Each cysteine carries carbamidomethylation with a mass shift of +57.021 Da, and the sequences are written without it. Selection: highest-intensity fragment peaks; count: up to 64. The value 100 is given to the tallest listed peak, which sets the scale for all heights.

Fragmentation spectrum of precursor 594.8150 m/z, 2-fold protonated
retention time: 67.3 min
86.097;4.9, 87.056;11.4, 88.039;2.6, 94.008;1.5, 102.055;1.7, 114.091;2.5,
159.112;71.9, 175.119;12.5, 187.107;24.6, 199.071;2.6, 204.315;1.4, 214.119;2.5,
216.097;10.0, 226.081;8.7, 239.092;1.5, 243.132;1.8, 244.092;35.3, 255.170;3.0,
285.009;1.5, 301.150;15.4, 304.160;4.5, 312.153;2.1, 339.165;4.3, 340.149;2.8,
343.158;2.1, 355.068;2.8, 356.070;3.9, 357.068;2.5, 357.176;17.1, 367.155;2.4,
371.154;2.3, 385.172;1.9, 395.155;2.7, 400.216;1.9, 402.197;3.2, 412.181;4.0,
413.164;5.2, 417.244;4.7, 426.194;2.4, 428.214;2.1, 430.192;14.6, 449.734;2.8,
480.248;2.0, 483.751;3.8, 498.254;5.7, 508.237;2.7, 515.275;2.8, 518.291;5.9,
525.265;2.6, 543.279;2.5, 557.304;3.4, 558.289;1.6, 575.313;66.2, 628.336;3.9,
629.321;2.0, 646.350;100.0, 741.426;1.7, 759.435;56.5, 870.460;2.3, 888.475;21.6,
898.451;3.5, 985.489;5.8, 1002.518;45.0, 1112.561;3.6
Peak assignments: 175.119 [y1], 304.160 [y2], 417.244 [y3], 518.291 [y4], 575.313 [y5], 646.350 [y6], 759.435 [y7], 888.475 [y8], 1002.518 [y9], 187.107 [b2], 301.150 [b3], 430.192 [b4], 543.279 [b5], 400.216 [y3-NH3], 557.304 [y5-H2O], 558.289 [y5-NH3], 628.336 [y6-H2O], 629.321 [y6-NH3], 741.426 [y7-H2O], 870.460 [y8-H2O], 985.489 [y9-NH3], 412.181 [b4-H2O], 413.164 [b4-NH3], 525.265 [b5-H2O], 159.112 [a2], 402.197 [a4], 214.119 [internal VN], 216.097 [internal NE-CO], 226.081 [internal NE-H2O], 243.132 [internal EL], 244.092 [internal NE], 339.165 [internal NEL-H2O], 343.158 [internal VNE], 357.176 [internal NEL], 428.214 [internal NELA], 86.097 [immonium L/I], 87.056 [immonium N], 102.055 [immonium E]
ID: SVNELAGTLER
Posterior probability: 99%
Lower-ranked matches: none
Calculated monoisotopic mass: 1187.6146 Da
Bond coverage: 9 of 10
Protein: Enoyl-[acyl-carrier-protein] reductase [NADH] (BATR1942_03505, A0ABN3Z797)
Residues: 48-58
Species: Bacillus atrophaeus
Neutral mass: 1187.615 Da
Order taken from the database: S1-V2

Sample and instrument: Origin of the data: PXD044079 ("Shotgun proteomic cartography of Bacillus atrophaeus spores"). The sample originates from Bacillus atrophaeus ATCC 9372. Conditions of this sample: strain: ATCC 9372; material: spores; extract: SDS-PAGE single band, trypsin digest. Enzymatic digestion was performed using trypsin. The experiment used Q Exactive HF as its mass spectrometer.